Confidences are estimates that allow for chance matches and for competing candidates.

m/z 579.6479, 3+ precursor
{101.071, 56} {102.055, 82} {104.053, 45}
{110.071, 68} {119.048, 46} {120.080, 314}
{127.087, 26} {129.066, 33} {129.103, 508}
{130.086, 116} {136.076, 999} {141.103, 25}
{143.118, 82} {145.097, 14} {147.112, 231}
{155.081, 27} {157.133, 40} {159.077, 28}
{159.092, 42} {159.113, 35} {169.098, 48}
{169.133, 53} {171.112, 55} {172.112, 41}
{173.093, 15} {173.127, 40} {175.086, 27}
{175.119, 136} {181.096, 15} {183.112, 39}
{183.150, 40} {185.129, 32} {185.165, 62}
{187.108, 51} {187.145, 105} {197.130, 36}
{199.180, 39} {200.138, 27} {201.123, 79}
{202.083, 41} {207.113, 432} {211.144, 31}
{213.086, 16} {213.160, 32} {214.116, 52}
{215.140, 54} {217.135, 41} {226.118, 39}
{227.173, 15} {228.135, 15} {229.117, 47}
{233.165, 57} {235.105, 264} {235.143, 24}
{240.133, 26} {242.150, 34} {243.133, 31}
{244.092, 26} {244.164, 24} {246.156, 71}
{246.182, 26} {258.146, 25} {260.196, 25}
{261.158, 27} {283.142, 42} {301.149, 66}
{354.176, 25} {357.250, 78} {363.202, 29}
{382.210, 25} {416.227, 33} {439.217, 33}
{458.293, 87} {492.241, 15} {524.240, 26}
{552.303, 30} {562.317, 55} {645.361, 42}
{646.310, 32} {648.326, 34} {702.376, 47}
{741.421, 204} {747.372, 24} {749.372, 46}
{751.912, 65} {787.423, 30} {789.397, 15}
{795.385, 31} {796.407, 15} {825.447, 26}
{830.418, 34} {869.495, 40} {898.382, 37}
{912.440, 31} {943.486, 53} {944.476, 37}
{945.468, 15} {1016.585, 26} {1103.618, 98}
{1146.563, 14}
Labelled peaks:
* 147.11 = y1
* 260.20 = y2
* 357.25 = y3
* 458.29 = y4
* 741.42 = y7
* 869.50 = y8
* 1016.59 = y9
* 1103.62 = y10
* 552.30 = y10++
* 645.36 = y12++
* 702.38 = y13++
* 751.91 = y14++
* 787.42 = y15++
* 235.11 = b2
* 129.10 = y1-H2O
* 130.09 = y1-NH3
* 207.11 = a2
* 141.10 = int(PA-CO)
* 143.12 = int(AV-CO)
* 159.11 = int(SV-CO)
* 169.10 = int(PA)
* 171.11 = int(AV)
* 183.15 = int(PL-CO)
* 187.11 = int(SV)
* 202.08 = int(NS)
* 211.14 = int(PL)
* 214.12 = int(VN)
* 283.14 = int(VNS-H2O)
* 301.15 = int(VNS)
* 363.20 = int(SFK)
* 120.08 = immonium F
* 136.08 = immonium Y
Shortlist:
  YAVNSVSFKPADTPLK	firm, 99%
Formula: C80H125N19O24 | Theoretical neutral mass: 1735.9145 Da | Intensity explained: 63% | Backbone bonds with an ion: 12 of 15 | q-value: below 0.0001 | Neutral mass: 1735.922 Da

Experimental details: Sample organism: Arabidopsis thaliana. The sample: strain: Col-0; material: seedling nuclei; time: 15-day-old seedlings; medium: MS medium with 1% sucrose; extract: nuclear protein extract. Digestion of the proteins employed trypsin. Acquisition was done on Q Exactive Plus.